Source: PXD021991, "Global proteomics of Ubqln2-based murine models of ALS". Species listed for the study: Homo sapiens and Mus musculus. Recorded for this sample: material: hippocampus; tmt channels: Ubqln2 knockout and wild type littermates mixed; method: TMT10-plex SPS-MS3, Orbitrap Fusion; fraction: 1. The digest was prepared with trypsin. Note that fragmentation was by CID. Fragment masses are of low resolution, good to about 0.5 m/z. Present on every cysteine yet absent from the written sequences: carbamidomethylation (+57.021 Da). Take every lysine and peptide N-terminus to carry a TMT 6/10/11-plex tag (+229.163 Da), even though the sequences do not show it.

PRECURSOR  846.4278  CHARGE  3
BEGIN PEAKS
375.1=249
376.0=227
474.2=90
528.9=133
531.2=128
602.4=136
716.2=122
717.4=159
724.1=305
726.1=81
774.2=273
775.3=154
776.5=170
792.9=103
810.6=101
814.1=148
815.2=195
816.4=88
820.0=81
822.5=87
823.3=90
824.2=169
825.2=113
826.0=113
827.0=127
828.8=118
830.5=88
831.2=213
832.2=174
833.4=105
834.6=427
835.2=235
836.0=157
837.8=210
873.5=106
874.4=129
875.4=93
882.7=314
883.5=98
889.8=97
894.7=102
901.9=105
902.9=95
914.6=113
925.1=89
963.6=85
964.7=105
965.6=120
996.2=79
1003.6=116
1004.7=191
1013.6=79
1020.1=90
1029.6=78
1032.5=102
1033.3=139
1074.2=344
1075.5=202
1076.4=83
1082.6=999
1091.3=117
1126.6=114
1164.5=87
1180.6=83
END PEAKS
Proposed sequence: LMELSATVENETDTGDAGVSLR (firm)
Chemical formula: C102[13C]4H178N27[15N]O41S | Cleavages seen: 8 of 21
Ions assigned:
m/z 882.7: b14++
m/z 724.1: b11++
m/z 774.2: y8+
m/z 375.1: y3+
m/z 717.4: y7+
m/z 775.3: y8+ 13C
m/z 602.4: y6+
m/z 874.4: b6+
m/z 531.2: y5+
m/z 716.2: b4+
m/z 1091.3: y11+
m/z 1032.5: y20++ or b18++
m/z 474.2: y4+ or b2+